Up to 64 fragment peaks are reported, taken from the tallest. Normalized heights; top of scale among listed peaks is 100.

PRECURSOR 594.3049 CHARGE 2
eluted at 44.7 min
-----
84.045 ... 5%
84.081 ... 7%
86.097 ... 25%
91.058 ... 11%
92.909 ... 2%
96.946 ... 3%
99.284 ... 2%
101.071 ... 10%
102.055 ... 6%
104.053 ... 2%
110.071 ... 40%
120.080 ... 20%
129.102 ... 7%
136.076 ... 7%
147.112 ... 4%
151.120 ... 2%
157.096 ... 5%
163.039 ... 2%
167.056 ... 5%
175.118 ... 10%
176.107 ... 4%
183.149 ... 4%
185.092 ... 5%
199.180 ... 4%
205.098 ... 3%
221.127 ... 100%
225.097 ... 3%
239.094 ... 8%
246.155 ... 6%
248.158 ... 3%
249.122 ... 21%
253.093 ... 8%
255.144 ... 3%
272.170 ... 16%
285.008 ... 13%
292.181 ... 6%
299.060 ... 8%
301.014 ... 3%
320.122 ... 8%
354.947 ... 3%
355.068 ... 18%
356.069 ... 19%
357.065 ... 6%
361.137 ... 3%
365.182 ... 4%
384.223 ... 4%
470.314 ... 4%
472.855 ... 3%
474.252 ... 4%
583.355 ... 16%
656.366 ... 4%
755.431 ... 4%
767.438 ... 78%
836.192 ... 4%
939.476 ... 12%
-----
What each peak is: 175.118 -> y1, 272.170 -> y2, 583.355 -> y5, 292.181 -> y5 2+, 767.438 -> y7, 384.223 -> y7 2+, 249.122 -> b2, 255.144 -> y2-NH3, 221.127 -> a2, 157.096 -> int(PS-CO), 185.092 -> int(PS), 205.098 -> int(FG), 320.122 -> int(FGD), 86.097 -> imm(L/I), 120.080 -> imm(F)
Candidate: TFGDPSPTIPR
Estimated confidence: 99%
Other possibilities: nothing close
PTMs: none
Molecular formula: C53H82N14O17
Precursor mass error: -2.5 ppm
Explained intensity: 55%
Bonds covered: 5 of 10
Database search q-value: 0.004
Protein match: Plastocyanin-like domain-containing protein (NITMOv2_3660, A0A0K2GHG0)
Protein positions: 409-419
Organism: Nitrospira moscoviensis
Cleavage: one end was not made by the enzyme

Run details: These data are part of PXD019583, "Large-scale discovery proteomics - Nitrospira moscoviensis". The sample under study is from Nitrospira moscoviensis. Sample conditions: run type: fraction series; strain: M-1; genome: NZ_CP011801.1; material: cells; medium: NOB mineral salts medium with nitrite; setting: membrane bioreactor, steady state; extract: soluble protein fraction, high pH reversed-phase fractionated; fraction: high pH fraction 8. The digestion used trypsin. MS used: Q Exactive.